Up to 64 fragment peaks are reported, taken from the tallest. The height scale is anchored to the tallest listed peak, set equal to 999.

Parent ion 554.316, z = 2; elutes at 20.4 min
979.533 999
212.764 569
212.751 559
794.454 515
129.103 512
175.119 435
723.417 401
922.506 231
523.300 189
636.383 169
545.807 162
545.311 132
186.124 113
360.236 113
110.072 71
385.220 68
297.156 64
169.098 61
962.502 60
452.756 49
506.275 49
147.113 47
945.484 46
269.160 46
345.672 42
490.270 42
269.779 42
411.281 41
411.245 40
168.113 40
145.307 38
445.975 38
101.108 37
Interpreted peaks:
  175.119 y1+
  360.236 y3+
  523.300 y4+
  636.383 y5+
  723.417 y6+
  794.454 y7+
  922.506 y8+
  979.533 y9+
  490.270 y9++
  186.124 b2+
  385.220 b4+
  506.275 y4-NH3+
  452.756 y8-H2O++
  962.502 y9-NH3+
  168.113 b2-H2O+
  169.098 b2-NH3+
  297.156 b3-NH3+
  101.108 a1+
  545.311 precursor-H2O++
  545.807 precursor-NH3++
Best hit: KGQASLYGKR, 99%
Modifications: none
Molecular formula: C48H82N16O14
Calculated monoisotopic mass: 1106.6196 Da
Explained intensity: 65%
Backbone bonds with an ion: 8 of 9
Taxon: Homo sapiens

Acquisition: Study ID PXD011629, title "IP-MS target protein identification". Sample conditions: material: SDS-PAGE gel band of immunoprecipitate; treatment: immunoprecipitation with monoclonal antibody; extract: antibody pull-down, in-gel digest. Enzymatic digestion was performed using trypsin. Fragmentation was carried out by HCD.